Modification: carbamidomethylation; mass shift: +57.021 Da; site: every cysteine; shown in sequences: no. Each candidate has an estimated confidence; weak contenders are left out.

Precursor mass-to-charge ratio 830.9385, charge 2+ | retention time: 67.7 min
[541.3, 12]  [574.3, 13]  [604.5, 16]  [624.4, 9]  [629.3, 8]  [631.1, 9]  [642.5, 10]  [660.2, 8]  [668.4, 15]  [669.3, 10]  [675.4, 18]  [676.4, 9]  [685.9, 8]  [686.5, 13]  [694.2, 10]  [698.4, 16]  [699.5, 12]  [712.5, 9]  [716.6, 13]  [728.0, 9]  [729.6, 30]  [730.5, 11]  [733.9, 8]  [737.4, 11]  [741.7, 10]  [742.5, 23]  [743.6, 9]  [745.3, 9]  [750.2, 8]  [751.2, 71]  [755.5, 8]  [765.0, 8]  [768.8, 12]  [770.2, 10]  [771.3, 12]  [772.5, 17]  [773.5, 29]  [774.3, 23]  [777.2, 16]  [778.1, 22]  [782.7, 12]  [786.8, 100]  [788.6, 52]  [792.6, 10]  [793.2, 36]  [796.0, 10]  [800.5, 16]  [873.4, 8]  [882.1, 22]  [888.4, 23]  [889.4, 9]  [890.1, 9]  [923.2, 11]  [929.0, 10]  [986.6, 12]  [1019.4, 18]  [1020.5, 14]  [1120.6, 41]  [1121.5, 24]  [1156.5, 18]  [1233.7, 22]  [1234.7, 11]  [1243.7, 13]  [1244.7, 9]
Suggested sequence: DKALLTMNVTRQEAA, probability 99%
Molecular formula: C69H121N21O24S; Calculated mass: 1659.8614 Da; Precursor mass error: +0.6 ppm; Intensity explained: 42%; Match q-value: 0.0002; Species: Schizosaccharomyces pombe; Residues whose order the peaks leave open: D1-L4, N8-V9, Q12-E13
Explained peaks: 786.8 [b14++]; 751.2 [b13++]; 1120.6 [y10]; 773.5 [b7]; 1121.5 [y10 isotope]; 888.4 [y8]; 1233.7 [y11]; 675.4 [y6]; 1019.4 [y9]; 1020.5 [y9 isotope]; 574.3 [y5]; 1243.7 [b11]; 986.6 [b9]; 541.3 [b5]; 1234.7 [y11 isotope]; 1244.7 [b11 isotope]; 889.4 [y8 isotope]; 676.4 [y6 isotope]; 624.4 [b6-H2O]

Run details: Sample organism: Schizosaccharomyces pombe OY26. The sample: strain: oy26; material: whole cell lysate; extract: in-gel digest with AspN. Protein digestion was performed with Asp-N. These are CID spectra acquired on LTQ Orbitrap Elite. MS2 resolution: low (0.5 m/z tolerance).